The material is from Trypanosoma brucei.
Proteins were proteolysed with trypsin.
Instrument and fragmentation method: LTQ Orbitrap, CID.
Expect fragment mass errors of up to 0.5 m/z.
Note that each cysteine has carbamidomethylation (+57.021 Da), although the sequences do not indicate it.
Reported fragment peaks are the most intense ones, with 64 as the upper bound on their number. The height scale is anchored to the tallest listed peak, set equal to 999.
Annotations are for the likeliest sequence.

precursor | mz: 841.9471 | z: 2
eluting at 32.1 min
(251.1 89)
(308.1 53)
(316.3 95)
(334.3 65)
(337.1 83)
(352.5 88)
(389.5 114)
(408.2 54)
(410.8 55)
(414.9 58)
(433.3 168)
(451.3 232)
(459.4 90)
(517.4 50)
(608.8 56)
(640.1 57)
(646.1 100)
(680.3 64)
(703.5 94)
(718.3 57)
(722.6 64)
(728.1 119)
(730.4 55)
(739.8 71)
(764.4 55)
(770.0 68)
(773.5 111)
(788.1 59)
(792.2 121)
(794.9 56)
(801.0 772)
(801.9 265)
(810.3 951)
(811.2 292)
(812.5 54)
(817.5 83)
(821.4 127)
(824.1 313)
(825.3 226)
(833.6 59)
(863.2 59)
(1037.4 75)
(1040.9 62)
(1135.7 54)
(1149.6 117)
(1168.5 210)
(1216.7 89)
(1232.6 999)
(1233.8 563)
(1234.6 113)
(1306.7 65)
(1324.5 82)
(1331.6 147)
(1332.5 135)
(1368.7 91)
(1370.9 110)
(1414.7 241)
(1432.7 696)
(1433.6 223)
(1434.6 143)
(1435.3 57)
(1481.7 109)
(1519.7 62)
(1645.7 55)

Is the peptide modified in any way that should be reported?
Yes, it has oxidation on M7.

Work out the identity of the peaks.
b2 251.1, b3-H2O 334.3, b3 352.5, b4-H2O 433.3, b4 451.3, y5 517.4, y6 646.1, y14-H2O(2+) 764.4, y14(2+) 773.5, b7-NH3 792.2, b9 1037.4, y10 1135.7, b10-NH3 1149.6, y11 1232.6, y11 iso1 1233.8, y12 1331.6, y12 iso1 1332.5, y13-H2O 1414.7, y13 1432.7, y13 iso1 1433.6, b14-NH3 1519.7

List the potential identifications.
HLTVPNM(ox)VEELGSLK
Probability: 99%

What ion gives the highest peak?
The peak at m/z 1232.6 is y11: the last 11 residues (PNMVEELGSLK), charge 1+.

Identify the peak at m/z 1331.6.
The m/z 1331.6 peak is y12, meaning the last 12 residues (VPNMVEELGSLK), charge 1+.

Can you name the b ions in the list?
b2, b3, b4 and b9.